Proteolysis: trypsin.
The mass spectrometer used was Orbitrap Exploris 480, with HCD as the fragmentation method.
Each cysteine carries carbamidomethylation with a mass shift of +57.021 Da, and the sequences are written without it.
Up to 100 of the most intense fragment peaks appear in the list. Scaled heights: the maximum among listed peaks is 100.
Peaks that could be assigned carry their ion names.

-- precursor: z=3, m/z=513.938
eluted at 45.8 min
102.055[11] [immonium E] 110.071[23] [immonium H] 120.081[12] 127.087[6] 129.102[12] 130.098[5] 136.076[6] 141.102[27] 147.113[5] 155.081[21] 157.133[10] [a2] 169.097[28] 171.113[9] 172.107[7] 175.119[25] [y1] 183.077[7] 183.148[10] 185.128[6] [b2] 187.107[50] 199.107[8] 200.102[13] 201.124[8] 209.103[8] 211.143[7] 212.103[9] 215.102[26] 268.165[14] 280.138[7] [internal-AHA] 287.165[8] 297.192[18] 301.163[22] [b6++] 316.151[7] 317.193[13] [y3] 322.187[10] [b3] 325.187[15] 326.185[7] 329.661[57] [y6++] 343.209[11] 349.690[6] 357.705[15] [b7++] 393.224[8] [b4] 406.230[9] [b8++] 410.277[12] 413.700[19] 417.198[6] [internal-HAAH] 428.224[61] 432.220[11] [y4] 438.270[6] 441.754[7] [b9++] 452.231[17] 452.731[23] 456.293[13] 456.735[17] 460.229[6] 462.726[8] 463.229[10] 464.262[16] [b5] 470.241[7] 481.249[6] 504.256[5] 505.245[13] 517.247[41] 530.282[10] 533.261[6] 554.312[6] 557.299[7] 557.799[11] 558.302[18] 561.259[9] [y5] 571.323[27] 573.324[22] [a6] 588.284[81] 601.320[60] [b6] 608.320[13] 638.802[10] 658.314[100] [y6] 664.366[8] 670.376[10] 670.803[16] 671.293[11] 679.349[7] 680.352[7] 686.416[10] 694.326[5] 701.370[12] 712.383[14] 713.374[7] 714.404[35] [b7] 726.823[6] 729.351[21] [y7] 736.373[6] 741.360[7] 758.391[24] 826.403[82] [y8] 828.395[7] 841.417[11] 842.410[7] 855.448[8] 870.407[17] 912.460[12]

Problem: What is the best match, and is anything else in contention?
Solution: {"LAHAAHLPAPEDAAR": 0.99}
Likely co-fragmented peptide: IGPGIAGGNNR, charge 2, m/z 513.28; its peaks: b2 171.113, b3 268.165, b4 325.187, b5 438.270, y4 460.229, y5 517.247, y6 588.284, y7 701.370, y8 758.391, y9 855.448, y10 912.460